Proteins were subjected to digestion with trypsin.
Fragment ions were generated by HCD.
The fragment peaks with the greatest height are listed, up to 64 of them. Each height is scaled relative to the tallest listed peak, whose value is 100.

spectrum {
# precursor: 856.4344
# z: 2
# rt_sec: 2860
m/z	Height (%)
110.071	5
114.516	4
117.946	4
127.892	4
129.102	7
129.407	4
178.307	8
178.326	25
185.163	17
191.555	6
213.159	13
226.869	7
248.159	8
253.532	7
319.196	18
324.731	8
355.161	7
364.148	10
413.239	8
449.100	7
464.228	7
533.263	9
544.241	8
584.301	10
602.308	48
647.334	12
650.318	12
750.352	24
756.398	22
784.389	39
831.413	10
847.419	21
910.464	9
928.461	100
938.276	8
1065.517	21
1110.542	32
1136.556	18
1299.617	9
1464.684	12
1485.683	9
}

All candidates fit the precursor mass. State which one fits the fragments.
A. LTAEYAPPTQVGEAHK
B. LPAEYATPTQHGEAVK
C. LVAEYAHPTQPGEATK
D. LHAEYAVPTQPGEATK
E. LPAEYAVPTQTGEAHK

It is C, LVAEYAHPTQPGEATK.

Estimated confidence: near certain, 99%
Matched peaks: imm H at 110.07, y1-H2O at 129.10, a2 at 185.16, b2 at 213.16, y2 at 248.16, y3 at 319.20, int. AEY at 364.15, b4 at 413.24, y10^2+ at 533.26, y6-H2O at 584.30, y6 at 602.31, b6 at 647.33, y12^2+ at 650.32, y14^2+ at 750.35, a7 at 756.40, b7 at 784.39, y8 at 831.41, precursor-H2O^2+ at 847.42, y9-H2O at 910.46, y9 at 928.46, y10 at 1065.52, b10 at 1110.54, y11 at 1136.56, y12 at 1299.62, b14 at 1464.68